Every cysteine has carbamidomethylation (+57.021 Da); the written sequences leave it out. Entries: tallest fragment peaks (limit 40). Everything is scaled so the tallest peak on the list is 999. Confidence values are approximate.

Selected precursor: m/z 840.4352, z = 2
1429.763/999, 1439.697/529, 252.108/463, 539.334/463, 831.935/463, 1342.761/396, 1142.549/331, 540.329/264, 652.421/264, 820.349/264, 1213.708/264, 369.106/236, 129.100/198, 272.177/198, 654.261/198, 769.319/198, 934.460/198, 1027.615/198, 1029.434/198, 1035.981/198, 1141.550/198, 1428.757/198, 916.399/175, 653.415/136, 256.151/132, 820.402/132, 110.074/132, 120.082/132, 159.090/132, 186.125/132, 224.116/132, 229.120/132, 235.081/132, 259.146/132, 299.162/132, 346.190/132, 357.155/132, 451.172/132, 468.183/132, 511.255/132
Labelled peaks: 110.074 (H immonium), 120.082 (F immonium), 159.090 (W immonium), 224.116 (a2), 235.081 (b2-NH3), 252.108 (b2), 272.177 (y2), 468.183 (b4), 539.334 (y5), 652.421 (y6), 654.261 (b5), 831.935 (precursor-NH3^2), 1141.550 (b9), 1428.757 (y12)
Top hit: NHSEWNFILPGIPR
Confidence: 0.90
Elemental formula: C78H114N22O20
Monoisotopic mass: 1678.8580 Da
Mass error: -1.3 ppm
Backbone bonds with an ion: 6 of 13
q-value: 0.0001
Observed mass: 1678.856 Da
Residues whose order the peaks leave open: N1-H2, S3-E4, N6-I8, P10-I12, P13-R14

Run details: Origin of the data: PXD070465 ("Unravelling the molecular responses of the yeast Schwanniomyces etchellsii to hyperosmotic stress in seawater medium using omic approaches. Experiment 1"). Sample details: organism: Schwanniomyces etchellsii; strain: CECT 11406; material: yeast cells. The proteins had been digested by trypsin. MS used: TripleTOF 6600+.